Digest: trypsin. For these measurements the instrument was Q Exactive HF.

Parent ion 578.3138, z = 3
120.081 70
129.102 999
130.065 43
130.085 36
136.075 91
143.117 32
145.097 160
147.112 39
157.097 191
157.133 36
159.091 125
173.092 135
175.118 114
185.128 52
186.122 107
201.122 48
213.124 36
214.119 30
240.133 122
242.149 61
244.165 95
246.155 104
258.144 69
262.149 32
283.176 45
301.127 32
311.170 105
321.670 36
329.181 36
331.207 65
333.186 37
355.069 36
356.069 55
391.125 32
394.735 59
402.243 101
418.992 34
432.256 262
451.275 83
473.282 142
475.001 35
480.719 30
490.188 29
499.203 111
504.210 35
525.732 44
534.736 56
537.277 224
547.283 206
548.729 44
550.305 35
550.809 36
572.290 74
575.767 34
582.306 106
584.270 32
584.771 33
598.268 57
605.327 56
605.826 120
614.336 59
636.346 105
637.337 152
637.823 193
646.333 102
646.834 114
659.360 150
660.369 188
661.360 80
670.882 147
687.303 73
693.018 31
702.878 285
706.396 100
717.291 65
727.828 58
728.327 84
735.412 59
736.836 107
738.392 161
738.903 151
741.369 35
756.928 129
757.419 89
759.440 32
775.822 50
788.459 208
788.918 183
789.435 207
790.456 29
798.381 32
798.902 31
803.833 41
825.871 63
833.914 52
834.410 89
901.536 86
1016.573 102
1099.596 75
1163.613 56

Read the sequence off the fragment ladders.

The precursor ion (m/z 578.3138, charge 3+) has a neutral mass of 1731.920 Da.

y ladder (C-terminus first), start = water + proton (19.018):
y1 175.118: +156.100 = R
y2 262.149: +87.031 = S
y4 432.256: +170.107 = a gap, perhaps A + V, or G + L/I
y5 547.283: +115.027 = D
y6 660.369: +113.086 = L/I
y7 788.459: +128.090 = K
y8 901.536: +113.077 = L/I
y9 1016.573: +115.037 = D
y10 1163.613: +147.040 = M(+15.99)
Mass difference, last y ion to MH+: 569.31 = an unread stretch

b ions in order from the N-terminus, measured from a proton (1.007):
b(n) 157.097: +156.090 = a gap, perhaps R, or G + V
b(n) 258.144: +101.047 = T
b(n) 329.181: +71.037 = A

The complement of y 1163.613 lies 241.14 from b 329.181: a gap, perhaps L/I + Q

So far the sequence reads <156.090>TA<241.14>M[+15.9949]DLKLD<170.107>SR, with masses in place of the unread parts. Mass does not tell L from I, so L stands for either.

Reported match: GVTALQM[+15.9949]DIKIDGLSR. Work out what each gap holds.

156.090 Da is GV, whose residues add up to 156.090.
241.14 Da is LQ, whose residues add up to 241.143.
170.107 Da is GL, whose residues add up to 170.106.
Peptide mass: 1731.919 Da (calculated).

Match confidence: 99%
Peak annotations:
| m/z | ion |
|---|---|
| 129.102 | a2 |
| 145.097 | internal-TA-CO |
| 157.097 | b2 |
| 157.133 | internal-AL-CO |
| 173.092 | internal-TA |
| 175.118 | y1 |
| 185.128 | internal-AL |
| 201.122 | internal-VT |
| 240.133 | b3-H2O |
| 242.149 | internal-LQ |
| 258.144 | b3 |
| 262.149 | y2 |
| 311.170 | b4-H2O |
| 329.181 | b4 |
| 391.125 | internal-QM[+15.9949]D |
| 394.735 | y7++ |
| 432.256 | y4 |
| 451.275 | y8++ |
| 504.210 | internal-LQM[+15.9949]D |
| 537.277 | b10++ |
| 547.283 | y5 |
| 550.305 | y10-CH4SO++ |
| 550.809 | y10-CH4SO++ isotope |
| 582.306 | y10++ |
| 614.336 | y11-CH4SO++ |
| 637.337 | y11-H2O++ |
| 637.823 | y11-NH3++ |
| 646.333 | y11++ |
| 646.834 | y11++ isotope |
| 660.369 | y6 |
| 670.882 | y12-CH4SO++ |
| 702.878 | y12++ |
| 706.396 | y13-CH4SO++ |
| 738.392 | y13++ |
| 788.459 | y7 |
| 788.918 | y14++ |
| 901.536 | y8 |
| 1016.573 | y9 |
| 1163.613 | y10 |